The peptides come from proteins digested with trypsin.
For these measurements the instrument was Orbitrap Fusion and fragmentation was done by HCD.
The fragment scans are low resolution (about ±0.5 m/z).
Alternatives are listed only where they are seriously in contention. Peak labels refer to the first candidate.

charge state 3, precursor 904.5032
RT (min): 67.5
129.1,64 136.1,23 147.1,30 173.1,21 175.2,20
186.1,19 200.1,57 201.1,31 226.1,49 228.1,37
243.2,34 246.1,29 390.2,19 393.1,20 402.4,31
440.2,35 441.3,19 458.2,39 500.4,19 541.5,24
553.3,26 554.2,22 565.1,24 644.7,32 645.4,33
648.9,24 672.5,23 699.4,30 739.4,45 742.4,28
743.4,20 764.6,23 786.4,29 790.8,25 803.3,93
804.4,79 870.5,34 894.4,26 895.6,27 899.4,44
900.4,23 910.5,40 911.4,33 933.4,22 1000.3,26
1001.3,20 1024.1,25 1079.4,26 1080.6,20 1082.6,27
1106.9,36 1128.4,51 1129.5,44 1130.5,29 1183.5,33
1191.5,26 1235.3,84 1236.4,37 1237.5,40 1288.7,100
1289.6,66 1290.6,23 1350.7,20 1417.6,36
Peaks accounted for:
175.2	y1 +R
699.4	y6
786.4	y7 +S
899.4	y8 +L
1191.5	y10 +EY
1288.7	y11 +P
1235.3	y23^2+
243.2	b2 +NK
870.5	b9
1082.6	b11 +LV
393.1	b4-H2O
136.1	imm. Y
900.4	y8 M+1
1289.6	y11 M+1
Proposed sequence: NKPATLSTGLVIQ(deam)VPEYLSPGEKIR - moderate